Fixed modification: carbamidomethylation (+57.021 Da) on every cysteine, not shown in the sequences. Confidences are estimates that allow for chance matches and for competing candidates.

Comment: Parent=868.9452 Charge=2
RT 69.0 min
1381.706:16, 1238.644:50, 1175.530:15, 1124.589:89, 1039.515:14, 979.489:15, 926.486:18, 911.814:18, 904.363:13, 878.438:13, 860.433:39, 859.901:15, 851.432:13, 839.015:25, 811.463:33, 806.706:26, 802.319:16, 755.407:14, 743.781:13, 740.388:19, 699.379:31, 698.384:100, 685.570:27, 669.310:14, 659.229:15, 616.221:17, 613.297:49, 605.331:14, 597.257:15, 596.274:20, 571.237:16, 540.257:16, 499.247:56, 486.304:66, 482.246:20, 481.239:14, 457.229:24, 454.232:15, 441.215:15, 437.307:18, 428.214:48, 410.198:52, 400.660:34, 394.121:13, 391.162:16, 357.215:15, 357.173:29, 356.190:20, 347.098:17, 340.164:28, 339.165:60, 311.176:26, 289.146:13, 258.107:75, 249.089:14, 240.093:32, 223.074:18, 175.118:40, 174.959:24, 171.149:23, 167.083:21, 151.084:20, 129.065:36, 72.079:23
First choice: EQVAANPTDIPDPITR
Confidence: 99%
Also possible: none
Modifications: none | Formula: C74H121N21O27 | Monoisotopic mass: 1735.8741 Da | Error: +1.0 ppm | Matched intensity: 53% | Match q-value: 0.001 | Order taken from the database: E1-Q2, P7-T8, P11-D12, P13-T15
Fragment assignments: 175.118: y1, 486.304: y4, 698.384: y6, 811.463: y7, 926.486: y8, 1124.589: y10, 1238.644: y11, 740.388: y14++, 258.107: b2, 357.173: b3, 428.214: b4, 499.247: b5, 613.297: b6, 1039.515: b10, 339.165: b3-H2O, 410.198: b4-H2O, 481.239: b5-H2O, 596.274: b6-NH3, 860.433: precursor-NH3++, 356.190: int VAAN, 72.079: Imm-V

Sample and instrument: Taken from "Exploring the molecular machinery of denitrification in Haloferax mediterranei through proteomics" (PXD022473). Sample from Haloferax mediterranei ATCC 33500. Experimental condition: strain: R-4 (ATCC 33500); material: membrane fraction (detergent micelles); genotype: wild type; treatment: anaerobic with 50 mM nitrate (denitrifying); time: 6 days anaerobic incubation; medium: 20% salt water with 0.5% yeast extract; extract: Triton X-100 solubilised membrane proteins; method: reversed-phase peptide LC, positive ESI QTOF, Auto MS/MS. Proteins were digested with trypsin. Fragmentation: CID.